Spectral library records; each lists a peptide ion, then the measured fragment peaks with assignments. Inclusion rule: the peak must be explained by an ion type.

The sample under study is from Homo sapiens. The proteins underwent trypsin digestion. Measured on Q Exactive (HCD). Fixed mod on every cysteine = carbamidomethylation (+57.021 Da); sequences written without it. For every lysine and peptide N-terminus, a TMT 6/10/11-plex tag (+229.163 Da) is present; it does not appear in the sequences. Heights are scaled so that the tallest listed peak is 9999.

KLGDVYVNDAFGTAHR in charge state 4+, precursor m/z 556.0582
m/z 120.081 (2492) (imm(F))
m/z 136.076 (1778) (imm(Y))
m/z 158.092 (371) (y1-17)
m/z 175.119 (2330) (y1)
m/z 209.104 (276) (int AH)
m/z 214.119 (250) (int VN)
m/z 230.077 (493) (int ND)
m/z 230.170 (1341) (tag ion)
m/z 295.152 (428) (y2-17)
m/z 312.178 (429) (y2)
m/z 383.215 (740) (y3)
m/z 436.784 (9999) (b4^2+)
m/z 484.262 (655) (y4)
m/z 486.318 (4421) (b5^2+)
m/z 523.275 (390) (y5-18)
m/z 524.255 (326) (y5-17)
m/z 541.284 (3344) (y5)
m/z 567.850 (6318) (b6^2+)
m/z 617.382 (1432) (b7^2+)
m/z 674.405 (656) (b8^2+)
m/z 688.353 (2389) (y6)
m/z 723.405 (635) (b9-17^2+)
m/z 731.919 (2352) (b9^2+)
m/z 759.388 (691) (y7)
m/z 767.436 (243) (b10^2+)
m/z 872.563 (666) (b4)
m/z 874.417 (377) (y8)
m/z 971.632 (410) (b5)
m/z 988.458 (271) (y9)
m/z 1134.686 (293) (b6)
Est. probability: 99%